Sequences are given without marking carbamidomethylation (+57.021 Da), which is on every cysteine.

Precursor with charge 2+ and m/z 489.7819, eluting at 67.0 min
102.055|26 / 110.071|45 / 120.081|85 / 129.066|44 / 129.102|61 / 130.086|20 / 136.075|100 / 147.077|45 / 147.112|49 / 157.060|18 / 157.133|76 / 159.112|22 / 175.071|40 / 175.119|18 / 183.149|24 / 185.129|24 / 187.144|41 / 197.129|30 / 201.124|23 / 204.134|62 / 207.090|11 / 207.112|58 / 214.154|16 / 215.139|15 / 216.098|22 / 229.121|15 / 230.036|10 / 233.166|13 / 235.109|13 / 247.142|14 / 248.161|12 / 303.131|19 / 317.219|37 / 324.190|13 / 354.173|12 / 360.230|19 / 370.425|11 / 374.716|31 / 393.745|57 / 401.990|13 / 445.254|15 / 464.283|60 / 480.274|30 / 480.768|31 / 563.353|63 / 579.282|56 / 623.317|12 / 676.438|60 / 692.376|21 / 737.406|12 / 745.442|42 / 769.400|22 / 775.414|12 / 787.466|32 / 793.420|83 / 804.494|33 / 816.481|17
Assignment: SSQLVFIGK (confident)
Elemental formula: C45H75N11O13; Error: -5.4 ppm; Intensity explained: 38%
What each peak is: [(120.081, "F immonium"), (129.102, "y1-H2O"), (130.086, "y1-NH3"), (147.077, "a2"), (147.112, "y1"), (157.060, "b2-H2O"), (175.071, "b2"), (204.134, "y2"), (303.131, "b3"), (317.219, "y3"), (360.230, "LVF internal"), (464.283, "y4"), (563.353, "y5"), (676.438, "y6"), (787.466, "y7-NH3"), (804.494, "y7")]

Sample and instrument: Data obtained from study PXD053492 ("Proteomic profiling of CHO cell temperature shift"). The sample under study is from Cricetulus griseus. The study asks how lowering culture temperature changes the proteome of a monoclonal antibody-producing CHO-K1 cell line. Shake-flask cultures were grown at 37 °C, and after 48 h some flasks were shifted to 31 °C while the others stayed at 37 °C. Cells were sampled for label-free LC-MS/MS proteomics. The sample: strain: CHO-K1 (monoclonal antibody producing); material: cells; medium: SFM-II; treatment: 37 °C (no shift). Peptides were generated by digestion with trypsin. Spectra were recorded on Orbitrap Eclipse using HCD fragmentation.